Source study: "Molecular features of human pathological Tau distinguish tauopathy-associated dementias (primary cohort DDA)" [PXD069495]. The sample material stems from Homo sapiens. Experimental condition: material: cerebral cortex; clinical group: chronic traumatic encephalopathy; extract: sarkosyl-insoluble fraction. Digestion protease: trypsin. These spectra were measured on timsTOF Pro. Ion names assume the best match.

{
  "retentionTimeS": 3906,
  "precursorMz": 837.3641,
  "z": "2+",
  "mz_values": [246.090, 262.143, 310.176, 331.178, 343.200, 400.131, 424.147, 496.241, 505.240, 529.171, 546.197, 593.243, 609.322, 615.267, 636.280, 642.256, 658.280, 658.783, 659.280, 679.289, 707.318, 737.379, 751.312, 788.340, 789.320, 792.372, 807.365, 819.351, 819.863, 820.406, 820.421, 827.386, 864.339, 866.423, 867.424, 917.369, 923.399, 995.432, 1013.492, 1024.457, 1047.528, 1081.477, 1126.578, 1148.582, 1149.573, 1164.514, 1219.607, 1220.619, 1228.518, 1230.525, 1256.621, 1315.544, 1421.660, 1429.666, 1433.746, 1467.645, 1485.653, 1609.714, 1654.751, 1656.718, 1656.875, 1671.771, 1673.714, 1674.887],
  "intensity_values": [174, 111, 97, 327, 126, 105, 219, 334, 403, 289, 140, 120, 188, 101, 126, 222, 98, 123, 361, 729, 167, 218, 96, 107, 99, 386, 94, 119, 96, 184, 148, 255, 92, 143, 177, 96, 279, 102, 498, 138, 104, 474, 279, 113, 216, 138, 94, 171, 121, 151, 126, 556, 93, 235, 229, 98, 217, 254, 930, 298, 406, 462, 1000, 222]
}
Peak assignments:
262.14 → y2
505.24 → y4
679.29 → y5
792.37 → y6
923.40 → y7
1024.46 → y8
1081.48 → y9
1228.52 → y10
1315.54 → y11
658.28 → y11 2+
1485.65 → y13
246.09 → b3
593.24 → b6
751.31 → b8
995.43 → b10
1164.51 → y10-CH4SO
1421.66 → y13-CH4SO
1467.65 → y13-H2O
864.34 → b9-H2O
1673.71 → precursor
658.78 → y11 2+ iso1
Putative peptide: GMGLSM[+15.9949]GTMIC[+71.0371]GWDK
Match confidence: confident
Other possibilities: nothing close
Mods: oxidation on M6 and propionamide on C11
Elemental formula: C69H112N18O22S4
Bond coverage: 11 of 14
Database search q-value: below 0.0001
Source protein: Proteasome subunit beta type-5 (PSMB5, P28074)
Organism: Homo sapiens
Precursor neutral mass: 1672.714 Da
Order not fixed by the main ion series: G1-M2, G12-W13, D14-K15